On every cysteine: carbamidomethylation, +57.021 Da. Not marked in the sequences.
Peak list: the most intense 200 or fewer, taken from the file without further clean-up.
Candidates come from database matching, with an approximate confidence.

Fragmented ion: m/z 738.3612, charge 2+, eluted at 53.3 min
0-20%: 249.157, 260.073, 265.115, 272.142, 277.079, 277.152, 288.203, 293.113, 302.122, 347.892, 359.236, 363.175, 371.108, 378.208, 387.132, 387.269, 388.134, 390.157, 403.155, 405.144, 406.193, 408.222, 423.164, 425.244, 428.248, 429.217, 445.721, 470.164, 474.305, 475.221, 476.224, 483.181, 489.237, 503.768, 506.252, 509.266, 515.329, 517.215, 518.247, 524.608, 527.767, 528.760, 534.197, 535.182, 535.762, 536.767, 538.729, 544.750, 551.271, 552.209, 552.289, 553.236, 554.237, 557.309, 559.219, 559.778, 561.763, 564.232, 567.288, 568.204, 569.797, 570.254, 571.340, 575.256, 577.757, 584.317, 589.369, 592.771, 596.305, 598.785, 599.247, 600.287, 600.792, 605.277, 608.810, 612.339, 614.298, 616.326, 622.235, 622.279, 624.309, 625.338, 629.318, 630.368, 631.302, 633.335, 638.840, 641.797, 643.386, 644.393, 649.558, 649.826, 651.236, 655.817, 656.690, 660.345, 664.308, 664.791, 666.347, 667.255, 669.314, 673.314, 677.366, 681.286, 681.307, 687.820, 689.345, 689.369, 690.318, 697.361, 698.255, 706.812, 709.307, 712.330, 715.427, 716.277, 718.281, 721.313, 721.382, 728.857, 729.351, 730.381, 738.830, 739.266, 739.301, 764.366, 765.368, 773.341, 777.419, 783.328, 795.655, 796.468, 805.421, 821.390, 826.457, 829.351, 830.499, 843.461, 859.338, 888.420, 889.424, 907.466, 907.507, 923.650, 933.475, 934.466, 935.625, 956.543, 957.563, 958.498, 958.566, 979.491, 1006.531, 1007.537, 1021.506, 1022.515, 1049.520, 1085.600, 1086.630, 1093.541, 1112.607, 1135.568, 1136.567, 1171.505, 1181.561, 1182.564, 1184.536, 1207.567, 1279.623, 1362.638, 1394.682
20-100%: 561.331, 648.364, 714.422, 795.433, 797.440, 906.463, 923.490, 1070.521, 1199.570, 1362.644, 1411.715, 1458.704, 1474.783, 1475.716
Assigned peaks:
  1475.716 parent
  648.364 y6
  795.433 y7
  923.490 y8
  1070.521 y9
  561.331 y5
  1362.644 y11
  1199.570 y10
  906.463 y8-NH3
  600.287 y10²⁺
  1135.568 y10-CH4SO
  406.193 b3
  673.314 y11-NH3²⁺
  249.157 a2
  729.351 parent-H2O²⁺
  907.466 y8-NH3 iso1
  600.792 y10²⁺ iso1
  277.152 b2
  1006.531 y9-CH4SO
  288.203 y2
  1136.567 y10-CH4SO iso1
  681.286 b5
  387.132 int. EM(ox)Q-H2O
  503.768 y9-CH4SO²⁺
  777.419 y7-H2O
  387.269 y3
  535.762 y9²⁺
  405.144 int. EM(ox)Q
  293.113 int. YE
  474.305 y4
  423.164 int. M(ox)QF
  1171.505 b10-NH3
  1181.561 y10-H2O
  378.208 a3
  568.204 int. YEM(ox)Q
  553.236 b4
  552.209 int. EM(ox)QF
  1182.564 y10-H2O iso1
  265.115 int. YE-CO
  388.134 int. EM(ox)Q-H2O iso1
Candidate peptides:
- LYEM(ox)QFSSSVLR (99%)
Calculated monoisotopic mass: 1474.7126 Da
Cleavages seen: 10 of 11
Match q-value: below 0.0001
Measured neutral mass: 1474.708 Da
Order not shown by the fragments: L11-R12
Probably co-isolated: GAAAGESLFVANHAY, charge 2, m/z 739.36; its peaks: y5 575.256, y7 821.390, y9 1021.506, y11 1207.567

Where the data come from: Digestion was done with trypsin. Mass spectrometer: timsTOF Pro.